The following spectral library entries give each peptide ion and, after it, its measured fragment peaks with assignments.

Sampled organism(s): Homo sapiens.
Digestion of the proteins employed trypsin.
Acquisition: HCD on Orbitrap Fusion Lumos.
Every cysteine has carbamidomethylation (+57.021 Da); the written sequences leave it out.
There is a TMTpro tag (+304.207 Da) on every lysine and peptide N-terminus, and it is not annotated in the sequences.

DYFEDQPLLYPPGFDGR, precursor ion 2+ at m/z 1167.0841
138.055	81	?
175.119	72	y(1)
178.407	999	?
230.170	97	?
232.140	291	y(2)
319.173	84	?
323.225	80	?
420.242	517	b(1)
521.289	181	?
545.268	201	?
583.306	85	b(2)
648.310	94	y(6)
658.352	80	?
728.337	91	y(7)-NH3
730.374	75	b(3)
745.363	480	y(7)
844.452	126	?
859.416	76	b(4)
908.426	91	y(8)
974.442	274	b(5)
1091.517	168	?
1102.501	222	b(6)
1114.082	71	?
1231.646	140	y(11)
1232.649	188	y(11) 13C
1242.683	235	?
1243.687	237	?
1277.596	73	?
1312.638	108	b(8)
1342.684	129	y(12)-NH3
1358.713	73	?
1359.705	176	y(12)
1360.707	268	y(12) 13C
1425.721	110	b(9)
1426.723	118	b(9) 13C
1475.732	69	?
1589.788	95	?
1604.776	67	?
1813.912	164	?
1914.938	224	?
ID confidence: highly likely

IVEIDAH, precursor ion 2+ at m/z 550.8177
110.072	341	imm. H
156.077	999	y(1)
178.406	47	?
178.413	14	?
181.109	21	?
192.077	13	?
209.103	100	y(2)-H2O
227.114	378	y(2)
229.118	49	int(VE)
230.170	31	?
305.215	46	whole tag
324.131	17	y(3)-H2O
340.151	18	?
342.141	108	y(3)
390.304	96	a(1)
418.300	309	b(1)
437.215	12	y(4)-H2O
455.226	49	y(4)
457.230	16	int(VEID)
489.373	14	a(2)
517.368	240	b(2)
541.813	37	prec-H2O(2+)
566.258	18	y(5)-H2O
584.268	36	y(5)
618.416	45	a(3)
646.411	513	b(3)
683.337	39	y(6)
731.500	28	a(4)
759.495	111	b(4)
776.521	13	?
802.537	13	?
856.511	14	b(5)-H2O
874.521	726	b(5)
917.564	36	a(6)
939.492	32	?
940.491	34	?
943.502	23	?
944.505	24	?
945.559	208	b(6)
946.507	18	?
ID confidence: almost certain

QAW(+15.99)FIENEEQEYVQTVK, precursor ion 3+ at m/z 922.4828
120.081	76	imm. F
136.076	112	imm. Y
178.403	122	?
178.410	959	?
212.103	89	?
230.170	83	?
240.098	127	int(EQ-H2O)
241.082	101	?
244.093	91	int(EN)
258.108	189	int(EQ)
369.140	94	int(EEQ-H2O)
373.135	95	int(ENE)
381.246	76	y(4)-H2O(2+)
387.151	70	int(EEQ)
427.230	112	?
433.273	178	b(1)
451.320	999	y(1)
483.773	105	?
504.311	192	b(2)
550.389	473	y(2)
630.236	64	?
651.436	496	y(3)
669.836	297	?
706.385	396	b(3)
761.484	110	y(4)-H2O
762.469	152	y(4)-NH3
779.495	434	y(4)
825.457	80	a(4)
853.453	694	b(4)
862.908	255	?
878.563	230	y(5)
938.540	62	a(5)
966.537	727	b(5)
1041.626	129	y(6)
1095.579	523	b(6)
1209.621	225	b(7)
1338.665	259	b(8)
1467.708	281	b(9)
1595.762	77	b(10)
1724.804	76	b(11)
ID confidence: highly likely

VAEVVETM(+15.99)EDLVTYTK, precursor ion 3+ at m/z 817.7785
178.406	358	?
178.413	92	?
201.123	77	int(VT)
230.170	68	?
249.090	124	int(TM(+15.99))
277.085	168	int(M(+15.99)E)
312.155	61	?
342.112	75	?
352.219	62	?
360.122	97	int(ETM(+15.99)-H2O)
378.133	120	int(ETM(+15.99))
392.112	246	int(M(+15.99)ED)
401.753	207	?
404.283	178	b(1)
451.320	481	y(1)
466.275	110	?
475.320	75	b(2)
493.160	356	int(TM(+15.99)ED)
507.794	203	?
516.799	125	?
552.368	958	y(2)
581.311	109	?
586.181	75	?
604.192	92	?
604.363	377	b(3)
622.202	126	?
671.848	68	?
680.352	104	?
703.346	82	?
703.431	879	b(4)
703.847	84	?
715.431	490	y(3)
798.468	80	y(4)-H2O
802.499	999	b(5)
915.547	280	y(5)
931.542	902	b(6)
1014.579	101	b(7)-H2O
1032.589	297	b(7)
1423.693	101	b(10)
1424.697	107	b(10) 13C
ID confidence: almost certain

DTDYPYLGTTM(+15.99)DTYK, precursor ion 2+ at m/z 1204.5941
138.055	69	?
178.403	92	?
178.410	542	?
230.170	139	?
305.215	76	whole tag
388.289	48	?
420.242	273	b(1)
451.321	319	y(1)
521.290	64	b(2)
614.385	174	y(2)
636.317	999	b(3)
715.432	298	y(3)
771.385	188	a(4)
799.380	584	b(4)
830.459	114	y(4)
887.480	106	?
896.433	72	b(5)
913.497	97	y(5)-CH4SO
1014.543	107	y(6)-CH4SO
1031.501	103	a(6)
1059.496	228	b(6)
1115.591	63	y(7)-CH4SO
1144.586	51	?
1145.588	56	?
1164.093	100	?
1172.597	444	prec-CH4SO(2+)
1229.602	82	b(8)
1236.611	125	y(8)
1285.696	86	y(9)-CH4SO
1286.698	94	y(9)-CH4SO 13C
1331.653	52	?
1350.699	52	?
1545.811	206	y(11)-CH4SO
1546.814	284	y(11)-CH4SO 13C
1609.808	74	y(11)
1610.812	136	y(11) 13C
1630.764	70	?
1708.872	74	y(12)-CH4SO
1709.878	153	?
1773.875	71	?
ID confidence: almost certain

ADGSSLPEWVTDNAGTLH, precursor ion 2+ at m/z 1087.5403
110.071	281	imm. H
156.077	926	y(1)
159.092	154	imm. W
178.409	999	?
227.103	105	int(PE)
230.170	104	?
269.161	268	y(2)
305.215	108	whole tag
370.209	85	y(3)
376.252	115	b(1)
413.182	125	int(PEW)
427.230	186	y(4)
451.321	93	?
491.279	329	b(2)
498.267	140	y(5)
512.250	85	int(PEWV)
612.310	175	y(6)
635.333	168	b(4)
704.354	122	b(5)-H2O
722.364	424	b(5)
791.459	104	?
807.452	156	a(6)
817.437	270	b(6)-H2O
828.384	174	y(8)
835.448	979	b(6)
848.480	171	?
927.450	84	y(9)
947.548	81	?
1061.543	457	b(8)
1079.036	130	?
1219.628	94	a(9)
1227.587	160	?
1247.621	157	b(9)
1248.625	191	b(9) 13C
1327.658	88	?
1339.625	175	y(12)
1340.628	259	y(12) 13C
1346.690	180	b(10)
1347.692	248	b(10) 13C
1563.766	111	?
ID confidence: almost certain